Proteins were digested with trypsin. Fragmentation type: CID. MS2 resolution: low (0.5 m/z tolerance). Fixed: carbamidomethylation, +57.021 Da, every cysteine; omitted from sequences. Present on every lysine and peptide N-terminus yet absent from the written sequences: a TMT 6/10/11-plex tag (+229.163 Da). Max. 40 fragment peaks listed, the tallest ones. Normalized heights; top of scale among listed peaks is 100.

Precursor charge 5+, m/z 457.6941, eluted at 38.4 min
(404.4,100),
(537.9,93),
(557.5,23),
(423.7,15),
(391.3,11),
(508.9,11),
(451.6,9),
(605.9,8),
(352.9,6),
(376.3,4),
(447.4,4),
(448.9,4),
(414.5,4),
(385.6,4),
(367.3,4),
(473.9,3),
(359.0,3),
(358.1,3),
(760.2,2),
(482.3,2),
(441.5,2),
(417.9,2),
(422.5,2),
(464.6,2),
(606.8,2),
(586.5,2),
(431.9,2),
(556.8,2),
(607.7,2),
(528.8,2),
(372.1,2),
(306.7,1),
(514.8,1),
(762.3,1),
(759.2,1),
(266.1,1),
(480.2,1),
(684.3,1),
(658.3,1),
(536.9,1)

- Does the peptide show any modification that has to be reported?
  Modifications to report: none.

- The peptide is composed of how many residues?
  12 residues.

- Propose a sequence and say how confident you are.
  KEETQPPVALKK
Certainty: 99%

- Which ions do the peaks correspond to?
  m/z 404.4: y7+++
m/z 537.9: b5++
m/z 557.5: y6++
m/z 423.7: y3++ or b3++
m/z 508.9: y5++
m/z 605.9: y7++
m/z 376.3: y1
m/z 367.3: y2++
m/z 473.9: b4++

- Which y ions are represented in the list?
  y1, y2, y5, y6 and y7.

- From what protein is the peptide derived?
  SERPINE1 mRNA-binding protein 1 (Serbp1, Q9CY58), residues 92 to 103.